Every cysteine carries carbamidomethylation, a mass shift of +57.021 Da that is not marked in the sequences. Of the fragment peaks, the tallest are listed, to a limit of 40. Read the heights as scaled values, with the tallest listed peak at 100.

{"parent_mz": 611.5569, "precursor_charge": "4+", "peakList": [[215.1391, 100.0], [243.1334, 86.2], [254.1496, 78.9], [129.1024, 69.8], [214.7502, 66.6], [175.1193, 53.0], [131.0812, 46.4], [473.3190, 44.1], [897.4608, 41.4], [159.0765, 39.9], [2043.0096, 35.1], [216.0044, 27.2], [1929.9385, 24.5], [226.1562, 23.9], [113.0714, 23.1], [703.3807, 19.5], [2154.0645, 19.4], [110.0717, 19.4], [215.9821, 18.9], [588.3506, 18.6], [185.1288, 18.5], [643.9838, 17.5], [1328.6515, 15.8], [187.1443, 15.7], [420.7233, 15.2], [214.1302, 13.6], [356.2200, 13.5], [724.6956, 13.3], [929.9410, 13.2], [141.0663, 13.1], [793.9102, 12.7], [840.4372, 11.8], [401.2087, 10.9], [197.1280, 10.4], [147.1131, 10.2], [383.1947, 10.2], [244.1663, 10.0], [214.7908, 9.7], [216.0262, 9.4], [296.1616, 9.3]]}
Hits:
1. GTIEIAGTDKETTTQGHDDLGKR: 99%
Modifications: none | Chemical formula: C100H167N31O40 | Calculated monoisotopic mass: 2442.1987 Da | Precursor error: -0.1 ppm | Matched intensity: 73% | Cleavages seen: 12 of 22 | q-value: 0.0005 | Observed mass: 2442.198 Da | Stretches of unproven order: G1-T2, G7-E11, T12-Q15, L20-K22
What each peak is:
- 175.12: y1
- 473.32: y4
- 588.35: y5
- 703.38: y6
- 840.44: y7
- 420.72: y7 2+
- 897.46: y8
- 1328.65: y12
- 929.94: y17 2+
- 1929.94: y18
- 643.98: y18 3+
- 2043.01: y19
- 724.70: y20 3+
- 159.08: b2
- 401.21: b4
- 2154.06: y20-H2O
- 141.07: b2-H2O
- 254.15: b3-H2O
- 383.19: b4-H2O
- 131.08: a2
- 244.17: a3
- 185.13: int. IA
- 187.14: int. TI-CO
- 197.13: int. TI-H2O
- 215.14: int. TI
- 243.13: int. IE
- 356.22: int. IEI
- 110.07: imm. H

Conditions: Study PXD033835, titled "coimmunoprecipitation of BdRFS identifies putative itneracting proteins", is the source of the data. This sample is of Brachypodium distachyon origin. The sample: material: leaf; health: healthy; extract: co-immunoprecipitation eluate, in-gel trypsin digest. The proteins were cleaved with trypsin. Which instrument? Q Exactive HF. Fragments with a clear isotope pattern were recalculated as singly charged ions.